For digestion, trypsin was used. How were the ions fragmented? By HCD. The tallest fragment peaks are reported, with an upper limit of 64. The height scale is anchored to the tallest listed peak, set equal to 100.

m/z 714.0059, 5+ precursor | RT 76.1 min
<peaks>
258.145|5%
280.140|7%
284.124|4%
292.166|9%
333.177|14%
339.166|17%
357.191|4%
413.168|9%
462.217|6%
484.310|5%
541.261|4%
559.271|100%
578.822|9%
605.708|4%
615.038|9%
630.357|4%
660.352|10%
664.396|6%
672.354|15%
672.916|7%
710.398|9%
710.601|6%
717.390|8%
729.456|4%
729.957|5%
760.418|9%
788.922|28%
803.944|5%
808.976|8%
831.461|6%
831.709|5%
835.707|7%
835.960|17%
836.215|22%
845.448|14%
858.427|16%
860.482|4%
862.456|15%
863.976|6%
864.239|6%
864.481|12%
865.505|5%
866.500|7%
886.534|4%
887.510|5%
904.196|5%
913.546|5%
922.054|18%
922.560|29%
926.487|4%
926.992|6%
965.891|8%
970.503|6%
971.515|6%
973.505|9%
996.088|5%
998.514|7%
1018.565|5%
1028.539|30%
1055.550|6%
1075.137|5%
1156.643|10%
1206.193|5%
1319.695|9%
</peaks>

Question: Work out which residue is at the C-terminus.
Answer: Lysine (K)

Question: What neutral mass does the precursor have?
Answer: First m/z − 1.00728, then × 5: 3564.993 Da.

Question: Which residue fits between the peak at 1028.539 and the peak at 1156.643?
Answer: The distance between the peaks is 128.104, which fits the residue mass of lysine (K), 128.095.

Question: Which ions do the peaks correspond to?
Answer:
- 333.177: y3+
- 462.217: y4+
- 559.271: y5+
- 280.140: y5++
- 672.354: y6+
- 858.427: y7+
- 971.515: y8+
- 1028.539: y9+
- 1156.643: y10+
- 578.822: y10++
- 1319.695: y11+
- 660.352: y11++
- 760.418: y13++
- 788.922: y14++
- 862.456: y15++
- 926.487: y17++
- 998.514: y19++
- 484.310: b4+
- 729.456: b12++
- 886.534: b16++
- 922.054: b17++
- 615.038: b17+++
- 258.145: y2-H2O+
- 541.261: y5-H2O+
- 913.546: b17-NH3++
- 710.398: parent-H2O^5
- 710.601: parent-NH3^5
- 284.124: int PEG
- 292.166: int YK
- 357.191: int GLW
- 413.168: int PEGE
- 729.957: b12++ M+1
- 922.560: b17++ M+1
- 926.992: y17++ M+1

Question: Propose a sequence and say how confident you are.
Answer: ILKETEFKKIKVLGSGAFGTVYKGLWIPEGEK
Match confidence: 99%